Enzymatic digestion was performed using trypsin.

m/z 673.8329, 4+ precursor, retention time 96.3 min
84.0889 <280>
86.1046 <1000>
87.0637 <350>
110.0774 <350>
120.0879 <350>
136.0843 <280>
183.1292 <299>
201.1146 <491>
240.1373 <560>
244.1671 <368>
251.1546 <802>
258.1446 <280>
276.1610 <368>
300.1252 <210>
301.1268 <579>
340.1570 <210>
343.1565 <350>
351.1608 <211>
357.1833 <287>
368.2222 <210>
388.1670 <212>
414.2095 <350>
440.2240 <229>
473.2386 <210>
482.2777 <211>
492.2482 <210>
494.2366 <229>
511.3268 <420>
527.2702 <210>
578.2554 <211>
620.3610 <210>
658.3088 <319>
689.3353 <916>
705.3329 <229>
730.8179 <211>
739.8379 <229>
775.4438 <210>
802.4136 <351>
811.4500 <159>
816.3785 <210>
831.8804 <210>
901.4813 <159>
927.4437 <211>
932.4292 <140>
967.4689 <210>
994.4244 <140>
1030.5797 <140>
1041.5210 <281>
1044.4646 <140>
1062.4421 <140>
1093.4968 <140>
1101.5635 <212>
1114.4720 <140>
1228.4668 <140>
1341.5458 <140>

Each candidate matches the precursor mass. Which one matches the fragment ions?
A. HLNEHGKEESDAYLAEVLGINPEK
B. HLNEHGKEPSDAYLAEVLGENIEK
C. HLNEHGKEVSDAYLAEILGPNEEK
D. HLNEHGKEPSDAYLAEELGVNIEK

Chosen: B (HLNEHGKEPSDAYLAEVLGENIEK). The b and y ions that match come to 5 for A, 13 for B, 5 for C and 11 for D.

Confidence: 99%
Ions assigned:
b2: 251.1546
y2-H2O: 258.1446
y2: 276.1610
LNE internal: 357.1833
b8++: 473.2386
b4: 494.2366
b12++: 658.3088
y6: 689.3353
b13-H2O++: 730.8179
b13++: 739.8379
y7: 802.4136
b7: 816.3785
b15++: 831.8804
y8: 901.4813
b8-H2O: 927.4437
y9: 1030.5797
y10: 1101.5635